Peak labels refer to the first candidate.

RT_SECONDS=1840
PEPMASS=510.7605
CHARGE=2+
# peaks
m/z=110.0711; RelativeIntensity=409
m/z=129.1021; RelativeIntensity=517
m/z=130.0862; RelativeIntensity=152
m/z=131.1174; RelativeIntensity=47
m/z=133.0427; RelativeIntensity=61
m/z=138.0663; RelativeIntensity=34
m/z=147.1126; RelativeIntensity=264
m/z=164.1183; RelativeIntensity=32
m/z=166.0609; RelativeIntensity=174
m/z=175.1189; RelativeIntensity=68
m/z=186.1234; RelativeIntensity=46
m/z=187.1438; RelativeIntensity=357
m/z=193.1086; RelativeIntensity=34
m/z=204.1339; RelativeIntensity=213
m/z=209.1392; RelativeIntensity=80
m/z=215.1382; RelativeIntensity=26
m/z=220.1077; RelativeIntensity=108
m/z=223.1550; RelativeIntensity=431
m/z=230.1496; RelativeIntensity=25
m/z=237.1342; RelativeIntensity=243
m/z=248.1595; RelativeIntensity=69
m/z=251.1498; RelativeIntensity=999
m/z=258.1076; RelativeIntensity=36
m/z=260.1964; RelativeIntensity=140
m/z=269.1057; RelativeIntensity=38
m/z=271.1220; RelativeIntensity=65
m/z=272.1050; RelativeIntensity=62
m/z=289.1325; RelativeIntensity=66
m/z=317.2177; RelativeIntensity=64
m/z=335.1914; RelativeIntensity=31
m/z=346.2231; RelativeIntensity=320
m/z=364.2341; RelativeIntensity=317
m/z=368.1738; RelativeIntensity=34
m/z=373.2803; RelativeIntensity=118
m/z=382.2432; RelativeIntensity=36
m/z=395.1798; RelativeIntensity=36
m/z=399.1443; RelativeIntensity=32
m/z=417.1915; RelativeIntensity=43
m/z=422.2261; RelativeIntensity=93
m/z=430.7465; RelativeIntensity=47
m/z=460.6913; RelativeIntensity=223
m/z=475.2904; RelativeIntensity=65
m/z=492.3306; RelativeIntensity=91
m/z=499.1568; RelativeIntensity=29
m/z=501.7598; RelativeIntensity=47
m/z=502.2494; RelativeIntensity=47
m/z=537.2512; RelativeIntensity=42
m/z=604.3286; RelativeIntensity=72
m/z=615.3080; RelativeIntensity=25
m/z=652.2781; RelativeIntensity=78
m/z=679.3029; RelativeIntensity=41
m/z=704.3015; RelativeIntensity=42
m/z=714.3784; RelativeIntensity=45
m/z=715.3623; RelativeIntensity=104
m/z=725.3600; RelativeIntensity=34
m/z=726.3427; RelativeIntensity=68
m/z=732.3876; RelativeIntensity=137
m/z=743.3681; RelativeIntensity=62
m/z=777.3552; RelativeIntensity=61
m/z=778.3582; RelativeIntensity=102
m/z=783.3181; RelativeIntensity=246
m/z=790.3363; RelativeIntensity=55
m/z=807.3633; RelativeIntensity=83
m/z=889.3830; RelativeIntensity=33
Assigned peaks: {"y1-H2O+": 129.10, "y1-NH3+": 130.09, "a1+": 133.04, "y1+": 147.11, "y2-H2O+": 186.12, "y2+": 204.13, "b2-H2O+": 271.12, "b2-NH3+": 272.11, "b2+": 289.13, "y3+": 317.22, "b3+": 417.19, "y8++": 430.75, "y5+": 475.29, "prec-H2O++": 501.76, "prec-NH3++": 502.25, "y6+": 604.33, "b6+": 704.30, "y7-H2O+": 714.38, "y7-NH3+": 715.36, "y7+": 732.39}
Sequence: C[Carbamidomethyl]KQESALGK
P(correct): 99%
PTMs: carbamidomethylation on C1
Chemical formula: C41H73N13O15S
Error: -0.5 ppm
Intensity explained: 28%
Bond coverage: 7 of 8
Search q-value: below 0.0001
Neutral mass: 1019.506 Da
Probably co-isolated: VHMDDSSTK [z=2] - b2+ 237.13, y2+ 248.16, y3+ 335.19, b3+ 368.17, y4+ 422.23, y5+ 537.25, y6+ 652.28, y7+ 783.32

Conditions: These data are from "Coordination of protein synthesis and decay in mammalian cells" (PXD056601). The sample derives from Mus musculus. Cleaved with trypsin. How were the spectra acquired? On Orbitrap Exploris 480, using HCD.